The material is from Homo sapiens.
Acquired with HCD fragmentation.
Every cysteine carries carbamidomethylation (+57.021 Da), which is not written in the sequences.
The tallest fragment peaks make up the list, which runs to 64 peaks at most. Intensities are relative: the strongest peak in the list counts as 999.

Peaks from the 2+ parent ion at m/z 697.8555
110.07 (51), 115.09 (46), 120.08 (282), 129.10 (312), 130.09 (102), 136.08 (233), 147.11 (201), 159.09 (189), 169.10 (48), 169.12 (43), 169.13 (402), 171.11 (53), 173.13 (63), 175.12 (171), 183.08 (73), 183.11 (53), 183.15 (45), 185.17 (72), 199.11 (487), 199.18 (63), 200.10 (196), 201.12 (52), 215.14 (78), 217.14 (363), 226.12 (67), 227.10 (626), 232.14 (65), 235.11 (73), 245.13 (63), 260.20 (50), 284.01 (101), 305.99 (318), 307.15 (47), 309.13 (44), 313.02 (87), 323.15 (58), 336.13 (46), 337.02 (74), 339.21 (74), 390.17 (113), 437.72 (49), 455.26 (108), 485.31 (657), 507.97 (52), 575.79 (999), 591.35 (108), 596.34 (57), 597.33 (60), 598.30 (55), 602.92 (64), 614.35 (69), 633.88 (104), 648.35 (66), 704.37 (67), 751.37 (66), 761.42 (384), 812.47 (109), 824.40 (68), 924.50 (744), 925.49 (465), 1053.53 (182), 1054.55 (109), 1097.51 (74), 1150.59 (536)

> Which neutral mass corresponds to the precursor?
M = (m/z − 1.00728) × 2 = 1393.696 Da.

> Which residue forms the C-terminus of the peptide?
Lysine (K)

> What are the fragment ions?
mz,ion
147.11,y1
260.20,y2
485.31,y4
614.35,y5
761.42,y6
1053.53,y8
1150.59,y9
575.79,y9(2+)
245.13,b2
129.10,y1-H2O
130.09,y1-NH3
596.34,y5-H2O
597.33,y5-NH3
217.14,a2
199.11,internal PE-CO
226.12,internal PQ
227.10,internal PE
339.21,internal PQI
390.17,internal PEY
120.08,Imm-F
136.08,Imm-Y

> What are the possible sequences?
LMPEYFEPQIK, probability 0.99

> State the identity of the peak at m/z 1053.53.
mz=1053.53; ion=y8; description=the last 8 residues (EYFEPQIK), charge 1+

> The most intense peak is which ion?
The ion observed at m/z 575.79 is y9(2+). It represents the last 9 residues (PEYFEPQIK), charge 2+.